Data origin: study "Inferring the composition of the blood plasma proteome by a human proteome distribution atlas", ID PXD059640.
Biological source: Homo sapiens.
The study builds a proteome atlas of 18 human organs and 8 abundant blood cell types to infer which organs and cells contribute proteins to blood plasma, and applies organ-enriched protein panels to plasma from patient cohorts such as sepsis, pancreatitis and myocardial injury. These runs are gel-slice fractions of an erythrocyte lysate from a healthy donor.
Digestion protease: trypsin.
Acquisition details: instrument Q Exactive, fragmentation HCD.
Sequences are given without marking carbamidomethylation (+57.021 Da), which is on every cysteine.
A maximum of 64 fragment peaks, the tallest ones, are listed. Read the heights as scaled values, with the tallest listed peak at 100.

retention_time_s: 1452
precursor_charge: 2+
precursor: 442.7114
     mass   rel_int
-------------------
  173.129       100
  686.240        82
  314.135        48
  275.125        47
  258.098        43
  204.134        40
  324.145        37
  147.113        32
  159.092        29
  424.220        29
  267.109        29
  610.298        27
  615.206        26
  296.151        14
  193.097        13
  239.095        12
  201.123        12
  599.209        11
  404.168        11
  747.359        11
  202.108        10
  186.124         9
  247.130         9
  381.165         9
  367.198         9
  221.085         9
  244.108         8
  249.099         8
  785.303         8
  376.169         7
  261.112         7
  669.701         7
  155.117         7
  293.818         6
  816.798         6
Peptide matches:
- HHWGYGK | near certain, 99%
Mods: none | Calculated monoisotopic mass: 883.4089 Da | Error: -0.8 ppm | Share of listed intensity explained: 33% | Bonds covered: 6 of 6 | Observed mass: 883.408 Da | Termini: one end was not made by the enzyme
What each peak is: 147.113 = y1, 159.092 = imm. W, 186.124 = y2-18, 204.134 = y2, 247.130 = a2, 275.125 = b2, 367.198 = y3, 381.165 = internal-HWG, 424.220 = y4, 610.298 = y5, 747.359 = y6